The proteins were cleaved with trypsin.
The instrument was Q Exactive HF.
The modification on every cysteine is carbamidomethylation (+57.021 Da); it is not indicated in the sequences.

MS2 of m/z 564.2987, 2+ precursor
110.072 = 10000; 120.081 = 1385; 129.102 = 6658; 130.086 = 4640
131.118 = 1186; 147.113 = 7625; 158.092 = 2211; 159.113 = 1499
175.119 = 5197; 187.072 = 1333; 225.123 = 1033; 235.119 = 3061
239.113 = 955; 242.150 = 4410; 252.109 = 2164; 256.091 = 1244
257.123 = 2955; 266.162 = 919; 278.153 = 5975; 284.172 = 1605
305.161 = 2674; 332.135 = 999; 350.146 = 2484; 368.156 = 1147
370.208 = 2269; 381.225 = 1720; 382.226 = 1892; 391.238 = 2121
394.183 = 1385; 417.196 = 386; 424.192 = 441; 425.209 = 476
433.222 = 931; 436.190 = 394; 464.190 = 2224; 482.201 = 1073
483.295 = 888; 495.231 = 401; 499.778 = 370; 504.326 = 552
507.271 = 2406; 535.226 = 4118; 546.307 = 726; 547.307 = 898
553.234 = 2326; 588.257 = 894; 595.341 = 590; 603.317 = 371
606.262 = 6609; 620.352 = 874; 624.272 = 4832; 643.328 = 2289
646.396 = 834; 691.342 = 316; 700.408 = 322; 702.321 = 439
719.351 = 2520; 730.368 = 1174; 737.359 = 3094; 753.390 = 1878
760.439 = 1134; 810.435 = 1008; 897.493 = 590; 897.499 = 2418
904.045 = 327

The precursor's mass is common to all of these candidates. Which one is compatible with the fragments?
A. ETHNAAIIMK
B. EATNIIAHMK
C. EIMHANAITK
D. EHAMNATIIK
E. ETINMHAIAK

It's A: ETHNAAIIMK. Matched b and y ions: 13 for A, 3 for B, 2 for C, 2 for D and 3 for E.

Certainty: almost certain, 99%
What each peak is:
ion	m/z
immonium H	110.072
y1-H2O	129.102
y1-NH3	130.086
y1	147.113
internal TH	239.113
internal HN	252.109
internal NAA	257.123
y2	278.153
b3-H2O	350.146
b3	368.156
internal NAAI	370.208
y3	391.238
internal HNAA	394.183
internal THNA	424.192
b4-H2O	464.190
b4	482.201
y9++	499.778
y4	504.326
b5-H2O	535.226
b5	553.234
b6-H2O	606.262
b6	624.272
y6	646.396
b7-H2O	719.351
b7	737.359
y7	760.439
y8	897.499